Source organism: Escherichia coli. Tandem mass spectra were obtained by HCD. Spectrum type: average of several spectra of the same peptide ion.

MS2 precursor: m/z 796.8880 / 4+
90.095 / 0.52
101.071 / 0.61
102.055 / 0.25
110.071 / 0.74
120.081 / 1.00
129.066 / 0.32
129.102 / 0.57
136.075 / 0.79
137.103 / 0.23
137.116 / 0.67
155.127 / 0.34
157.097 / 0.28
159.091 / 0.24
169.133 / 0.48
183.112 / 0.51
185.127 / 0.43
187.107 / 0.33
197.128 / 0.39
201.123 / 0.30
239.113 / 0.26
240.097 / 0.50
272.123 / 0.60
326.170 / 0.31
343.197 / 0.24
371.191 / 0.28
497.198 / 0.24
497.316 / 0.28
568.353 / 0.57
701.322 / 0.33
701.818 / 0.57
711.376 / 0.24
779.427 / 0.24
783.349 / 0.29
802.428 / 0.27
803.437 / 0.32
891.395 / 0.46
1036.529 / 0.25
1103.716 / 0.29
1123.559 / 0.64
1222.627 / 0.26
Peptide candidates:
#1 QQEEPEHFR(+10.01)LDYFSVQSGSNDIATAAVK(+8.01), probability 60%
#2 other, probability 40%
Fragment annotation: a(1) (101.071); immonium E (102.055); immonium H (110.071); immonium F (120.081); immonium Y (136.075); y(1)-H2O (137.116); y(1) (155.127); internal-IA (185.127); internal-SV (187.107); b(2)-H2O (239.113); b(2)-NH3 (240.097); internal-TAAV (343.197); b(4)-H2O (497.198); y(5) (497.316); y(6) (568.353); b(11)-H2O(2+) (701.322); b(11)-NH3(2+) (701.818); y(8)-NH3 (779.427); b(12)-NH3(2+) (783.349); y(11)-H2O (1036.529); y(12)-H2O (1123.559); y(22)(2+) (1222.627)